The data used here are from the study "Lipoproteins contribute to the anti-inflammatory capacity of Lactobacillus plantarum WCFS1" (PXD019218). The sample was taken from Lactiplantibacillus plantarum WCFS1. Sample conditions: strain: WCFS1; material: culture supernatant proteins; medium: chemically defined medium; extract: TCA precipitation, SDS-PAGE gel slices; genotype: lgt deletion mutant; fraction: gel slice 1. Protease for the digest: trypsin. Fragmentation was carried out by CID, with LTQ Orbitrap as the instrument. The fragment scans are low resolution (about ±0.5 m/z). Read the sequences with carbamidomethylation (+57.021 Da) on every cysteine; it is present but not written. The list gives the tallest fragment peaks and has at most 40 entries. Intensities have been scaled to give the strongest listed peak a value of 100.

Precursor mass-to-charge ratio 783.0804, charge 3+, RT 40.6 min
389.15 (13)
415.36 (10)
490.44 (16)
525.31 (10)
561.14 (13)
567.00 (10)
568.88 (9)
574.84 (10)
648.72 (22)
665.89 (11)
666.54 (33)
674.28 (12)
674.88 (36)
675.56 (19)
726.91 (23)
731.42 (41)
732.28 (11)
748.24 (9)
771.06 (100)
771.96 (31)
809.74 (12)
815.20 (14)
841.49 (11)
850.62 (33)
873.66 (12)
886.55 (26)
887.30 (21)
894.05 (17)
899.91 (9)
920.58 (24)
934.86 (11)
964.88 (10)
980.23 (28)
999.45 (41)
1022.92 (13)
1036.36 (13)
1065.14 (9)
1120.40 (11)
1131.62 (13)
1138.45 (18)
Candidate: QLMNDQGVIPIYQQASATLTR, 90%
Mods: none
Calculated monoisotopic mass: 2346.2002 Da
Bond coverage: 11 of 20
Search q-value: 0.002
Protein match: Oligopeptide ABC transporter, substrate binding protein (oppA, F9UN51)
Observed mass: 2346.219 Da
Assignments: {"389.15": "y3", "490.44": "y4", "674.88": "y12 2+", "731.42": "y13 2+", "809.74": "y15 2+", "815.20": "b14 2+", "841.49": "b15-H2O 2+", "850.62": "b15 2+", "873.66": "y16 2+", "886.55": "b8", "894.05": "b16 2+", "920.58": "b17-H2O 2+", "980.23": "b18 2+", "999.45": "b9", "1036.36": "b19 2+", "1138.45": "y10"}